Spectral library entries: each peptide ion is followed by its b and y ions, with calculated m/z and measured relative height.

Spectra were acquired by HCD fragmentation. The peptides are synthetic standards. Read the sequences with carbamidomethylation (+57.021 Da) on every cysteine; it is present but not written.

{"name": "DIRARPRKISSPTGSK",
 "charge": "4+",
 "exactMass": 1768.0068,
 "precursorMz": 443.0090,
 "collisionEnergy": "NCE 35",
 "masses": [147.113,229.118,234.145,245.137,288.653,289.175,291.166,306.682,331.874,392.214,398.579,427.590,433.259,456.257,459.941,462.272,489.267,493.623,512.630,541.641,553.849,576.299,579.336,597.365,640.881,663.331,689.407,768.442],
 "heights": [64,2,31,35,3,2,28,18,7,35,3,50,7,2,51,3,39,42,100,79,4,7,16,4,13,6,3,13],
 "ion": ["y1","b2","y2","y5 2+","y6 2+","b7 3+","y3","b5 2+","b8 3+","y4","b10 3+","b11 3+","b7 2+","b4","b12 3+","y13 3+","y5","b13 3+","b14 3+","b15 3+","b9 2+","y6","y11 2+","b10 2+","b11 2+","y7","b12 2+","b14 2+"]}

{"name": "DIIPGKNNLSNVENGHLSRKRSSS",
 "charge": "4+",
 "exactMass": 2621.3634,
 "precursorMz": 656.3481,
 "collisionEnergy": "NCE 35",
 "masses": [106.050,193.082,229.118,342.202,557.807,614.829,679.350,728.712,728.884,761.063,785.906,798.758,829.422,885.964,942.985,1000.007],
 "heights": [26,13,82,13,9,25,17,8,20,100,24,10,49,15,14,20],
 "ion": ["y1","y2","b2","b3","y10 2+","y11 2+","y12 2+","y20 3+","y13 2+","y21 3+","y14 2+","y22 3+","y15 2+","y16 2+","y17 2+","y18 2+"]}

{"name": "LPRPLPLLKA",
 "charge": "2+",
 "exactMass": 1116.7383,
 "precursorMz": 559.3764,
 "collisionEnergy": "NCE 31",
 "masses": [211.144,218.150,331.234,337.721,367.245,394.263,450.805,514.853,541.371,577.382,674.435,787.519,900.603],
 "heights": [3,37,6,17,5,4,2,4,4,22,3,64,100],
 "ion": ["b2","y2","y3","b6 2+","b3","b7 2+","b8 2+","b9 2+","y5","b5","b6","b7","b8"]}

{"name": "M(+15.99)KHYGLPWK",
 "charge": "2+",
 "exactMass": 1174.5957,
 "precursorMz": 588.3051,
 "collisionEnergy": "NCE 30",
 "masses": [147.113,276.138,333.192,413.197,422.213,430.245,450.740,543.329,576.260,600.350,746.365,763.414,900.473,1029.497],
 "heights": [71,44,23,8,10,100,37,8,9,37,43,59,98,13],
 "ion": ["y1","b2","y2","b3","b7 2+","y3","y7 2+","y4","b4","y5","b6","y6","y7","b8"]}

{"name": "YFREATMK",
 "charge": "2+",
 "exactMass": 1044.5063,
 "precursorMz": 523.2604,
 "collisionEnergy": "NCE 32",
 "masses": [147.113,278.153,311.139,368.195,379.201,384.687,441.729,450.238,467.240,579.281,596.283,667.320,735.382,768.367,882.450,899.408],
 "heights": [86,33,3,2,8,5,8,7,7,7,12,19,15,100,12,83],
 "ion": ["y1","y2","b2","y6 2+","y3","b6 2+","y7 2+","y4","b3","y5","b4","b5","y6","b6","y7","b7"]}

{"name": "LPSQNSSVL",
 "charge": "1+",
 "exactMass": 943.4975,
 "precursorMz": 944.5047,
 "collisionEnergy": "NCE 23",
 "masses": [211.144,426.235,519.277,540.278,627.310,647.336,714.342,734.368,813.410,831.421],
 "heights": [3,12,2,18,19,6,21,6,100,20],
 "ion": ["b2","b4","y5","b5","b6","y6","b7","y7","b8","y8"]}

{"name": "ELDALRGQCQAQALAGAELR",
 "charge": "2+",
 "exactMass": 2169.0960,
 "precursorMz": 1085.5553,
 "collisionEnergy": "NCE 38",
 "masses": [175.119,288.203,358.161,417.246,429.198,545.304,616.341,685.828,698.383,721.346,729.425,800.462,813.407,906.979,928.521,964.492,999.558,1021.034,1043.494,1127.617,1287.647,1472.727],
 "heights": [38,44,9,4,5,13,16,3,11,10,13,9,3,100,10,4,11,10,4,4,5,20],
 "ion": ["y1","y2","b3","y3","b4","y5","y6","b12 2+","b6","b13 2+","y7","y8","b15 2+","y17 2+","y9","y18 2+","y10","y19 2+","b9","y11","y12","y14"]}